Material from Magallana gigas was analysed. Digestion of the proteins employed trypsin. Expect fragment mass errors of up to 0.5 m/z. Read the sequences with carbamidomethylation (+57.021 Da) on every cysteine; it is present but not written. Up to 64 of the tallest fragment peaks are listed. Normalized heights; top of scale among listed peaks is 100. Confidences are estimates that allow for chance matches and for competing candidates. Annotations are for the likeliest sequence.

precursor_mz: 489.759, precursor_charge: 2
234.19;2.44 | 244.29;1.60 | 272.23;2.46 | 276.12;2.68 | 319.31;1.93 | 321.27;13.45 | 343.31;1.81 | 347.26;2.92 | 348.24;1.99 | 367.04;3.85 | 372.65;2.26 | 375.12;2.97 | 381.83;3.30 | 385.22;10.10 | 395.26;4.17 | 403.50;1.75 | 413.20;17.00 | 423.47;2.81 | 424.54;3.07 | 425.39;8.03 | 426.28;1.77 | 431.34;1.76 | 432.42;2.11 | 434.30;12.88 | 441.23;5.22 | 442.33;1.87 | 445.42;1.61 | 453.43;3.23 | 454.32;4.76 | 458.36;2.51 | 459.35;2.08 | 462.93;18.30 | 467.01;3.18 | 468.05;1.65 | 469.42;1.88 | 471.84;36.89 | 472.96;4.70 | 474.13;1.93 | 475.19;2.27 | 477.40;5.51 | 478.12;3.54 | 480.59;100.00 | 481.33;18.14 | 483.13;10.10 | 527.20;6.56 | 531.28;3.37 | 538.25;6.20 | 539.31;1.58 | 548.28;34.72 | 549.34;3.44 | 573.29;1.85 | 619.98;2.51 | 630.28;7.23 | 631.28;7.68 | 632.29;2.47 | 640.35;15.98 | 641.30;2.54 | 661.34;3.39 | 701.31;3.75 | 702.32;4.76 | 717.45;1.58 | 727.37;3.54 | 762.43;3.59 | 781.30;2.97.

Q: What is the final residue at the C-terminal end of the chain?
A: K, that is, lysine.

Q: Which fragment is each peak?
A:
* 234.19 = y2
* 321.27 = y3
* 413.20 = b4-H2O
* 425.39 = y8++
* 434.30 = y4
* 480.59 = precursor-H2O++
* 527.20 = b5-H2O
* 531.28 = y5-NH3
* 548.28 = y5
* 549.34 = y5 M+1
* 640.35 = b6-H2O
* 661.34 = y6
* 727.37 = b7-H2O
* 762.43 = y7

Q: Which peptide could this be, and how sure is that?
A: ESTINLSSK - very high

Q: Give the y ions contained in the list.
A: y2, y3, y4, y5, y6, y7 and y8.